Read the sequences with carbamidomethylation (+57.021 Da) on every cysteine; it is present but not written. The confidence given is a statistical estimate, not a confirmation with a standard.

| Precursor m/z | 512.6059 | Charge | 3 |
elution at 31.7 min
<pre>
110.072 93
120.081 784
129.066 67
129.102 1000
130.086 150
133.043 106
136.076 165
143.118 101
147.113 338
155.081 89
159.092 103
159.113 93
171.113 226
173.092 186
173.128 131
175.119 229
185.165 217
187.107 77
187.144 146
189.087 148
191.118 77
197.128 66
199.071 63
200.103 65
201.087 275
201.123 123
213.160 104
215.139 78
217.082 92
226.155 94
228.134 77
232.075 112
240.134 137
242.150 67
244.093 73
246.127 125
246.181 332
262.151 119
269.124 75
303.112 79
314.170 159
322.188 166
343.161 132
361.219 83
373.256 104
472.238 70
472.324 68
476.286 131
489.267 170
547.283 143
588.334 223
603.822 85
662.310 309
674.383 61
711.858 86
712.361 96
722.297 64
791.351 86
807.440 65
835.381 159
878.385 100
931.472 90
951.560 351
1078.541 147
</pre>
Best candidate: ISEKFDDIVQDVK
Probability: 0.99
Other candidates: -
Formula: C68H110N16O24 | Calculated monoisotopic mass: 1534.7879 Da | Error: +5.2 ppm | Explained intensity: 42% | Source protein: YD repeat-containing protein (Cthe_3232, A3DKE8) | Protein positions: 20-32 | Order not fixed by the main ion series: Q10-D11
Ion assignments: y1 147.11, y2 246.18, y4 489.27, y5 588.33, y8 931.47, y9 1078.54, y10^2 603.82, y12^2 711.86, b2 201.12, b7 835.38, y1-18 129.10, y1-17 130.09, y4-17 472.24, a2 173.13, internal VQD 343.16, immonium F 120.08, y12^2 iso1 712.36

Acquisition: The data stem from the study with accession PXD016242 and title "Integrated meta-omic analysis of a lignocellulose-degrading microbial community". Recorded for this sample: organism: SEM1b microbial consortium (Ruminiclostridium thermocellum, Coprothermobacter proteolyticus, Methanothermobacter thermautotrophicus and others); material: cells from culture; medium: spruce cellulose medium; time: 23 h. Cleavage enzyme: trypsin. Instrument: Q Exactive (fragmentation by HCD).